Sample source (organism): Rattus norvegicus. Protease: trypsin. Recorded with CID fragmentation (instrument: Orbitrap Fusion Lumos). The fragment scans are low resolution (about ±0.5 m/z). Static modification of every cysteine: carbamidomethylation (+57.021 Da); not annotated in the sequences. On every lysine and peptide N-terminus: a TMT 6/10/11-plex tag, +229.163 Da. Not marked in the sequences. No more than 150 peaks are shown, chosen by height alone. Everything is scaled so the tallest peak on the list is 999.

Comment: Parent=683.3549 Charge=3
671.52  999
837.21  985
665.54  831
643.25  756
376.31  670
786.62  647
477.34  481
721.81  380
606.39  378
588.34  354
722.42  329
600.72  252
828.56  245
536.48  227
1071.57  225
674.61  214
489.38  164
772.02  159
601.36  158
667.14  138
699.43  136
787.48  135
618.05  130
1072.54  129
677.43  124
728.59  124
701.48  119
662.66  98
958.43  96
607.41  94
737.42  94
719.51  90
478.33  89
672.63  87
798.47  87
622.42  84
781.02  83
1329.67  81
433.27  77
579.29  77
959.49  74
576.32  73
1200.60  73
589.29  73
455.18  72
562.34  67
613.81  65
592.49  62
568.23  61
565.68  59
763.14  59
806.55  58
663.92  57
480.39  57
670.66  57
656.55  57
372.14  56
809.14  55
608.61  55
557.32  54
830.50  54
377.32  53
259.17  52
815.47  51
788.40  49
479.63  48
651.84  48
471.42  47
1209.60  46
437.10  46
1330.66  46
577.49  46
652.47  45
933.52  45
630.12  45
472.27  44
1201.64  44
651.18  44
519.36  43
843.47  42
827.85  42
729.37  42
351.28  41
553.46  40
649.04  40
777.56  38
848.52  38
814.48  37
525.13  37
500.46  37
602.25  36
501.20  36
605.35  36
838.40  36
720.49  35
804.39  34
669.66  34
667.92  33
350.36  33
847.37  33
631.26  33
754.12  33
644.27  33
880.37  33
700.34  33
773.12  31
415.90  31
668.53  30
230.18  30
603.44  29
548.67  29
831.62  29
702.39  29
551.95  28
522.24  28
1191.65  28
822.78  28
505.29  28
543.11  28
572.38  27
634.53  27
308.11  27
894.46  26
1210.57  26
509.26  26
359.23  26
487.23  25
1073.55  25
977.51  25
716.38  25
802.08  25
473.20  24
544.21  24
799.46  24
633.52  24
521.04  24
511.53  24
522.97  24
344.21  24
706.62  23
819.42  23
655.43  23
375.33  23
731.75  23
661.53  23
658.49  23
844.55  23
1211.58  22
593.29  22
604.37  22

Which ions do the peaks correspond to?
344.21 b1, 376.31 y1, 377.32 y1 iso1, 477.34 y2, 478.33 y2 iso1, 489.38 y6 2+, 536.48 b7 2+, 572.38 a3, 588.34 y3-H2O, 589.29 y3-H2O iso1, 600.72 b8 2+, 606.39 y3, 607.41 y3 iso1, 665.54 b9 2+, 677.43 precursor-H2O 3+, 701.48 y4-H2O, 702.39 y4-H2O iso1, 719.51 y4, 720.49 y4 iso1, 721.81 b10 2+, 786.62 b11 2+, 830.50 y5-H2O, 831.62 y5-H2O iso1, 837.21 b12 2+, 843.47 b5, 844.55 b5 iso1, 848.52 y5, 958.43 b6, 959.49 b6 iso1, 977.51 y6, 1071.57 b7, 1072.54 b7 iso1, 1200.60 b8, 1201.64 b8 iso1, 1329.67 b9, 1330.66 b9 iso1

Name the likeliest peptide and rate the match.
* NQQQDDIEELETK - 0.99

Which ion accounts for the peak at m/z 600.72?
The peak at m/z 600.72 is b8 2+: the first 8 residues (NQQQDDIE), charge 2+.

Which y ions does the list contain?
y1, y2, y3, y4, y5 and y6.